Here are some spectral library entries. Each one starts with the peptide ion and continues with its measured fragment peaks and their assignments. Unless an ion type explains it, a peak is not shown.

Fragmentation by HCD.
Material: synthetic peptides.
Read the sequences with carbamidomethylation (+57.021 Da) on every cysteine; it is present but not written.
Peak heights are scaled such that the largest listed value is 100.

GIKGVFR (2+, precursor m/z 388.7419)
mass 112.087; intensity 4; annotation R-NH3 immonium
mass 120.081; intensity 15; annotation F immonium
mass 129.102; intensity 87; annotation internal-GV-CO
mass 143.118; intensity 70; annotation a2
mass 153.102; intensity 1; annotation b2-H2O
mass 157.097; intensity 2; annotation internal-GV
mass 157.109; intensity 1; annotation y1-H2O
mass 158.092; intensity 8; annotation y1-NH3
mass 171.112; intensity 3; annotation b2
mass 175.119; intensity 34; annotation y1
mass 186.125; intensity 1; annotation internal-KG
mass 219.149; intensity 2; annotation b5-H2O^2
mass 242.185; intensity 1; annotation internal-IK
mass 247.145; intensity 1; annotation internal-VF
mass 285.191; intensity 4; annotation internal-KGV
mass 295.176; intensity 11; annotation y5-NH3^2
mass 303.689; intensity 5; annotation y5^2
mass 304.162; intensity 2; annotation internal-GVF
mass 305.160; intensity 24; annotation y2-NH3
mass 322.187; intensity 7; annotation y2
mass 356.228; intensity 2; annotation b4
mass 421.255; intensity 8; annotation y3
mass 432.263; intensity 3; annotation internal-KGVF
mass 461.251; intensity 5; annotation y4-NH3
mass 478.277; intensity 100; annotation y4
mass 589.345; intensity 8; annotation y5-NH3
mass 606.371; intensity 49; annotation y5
Assignment confidence: 98%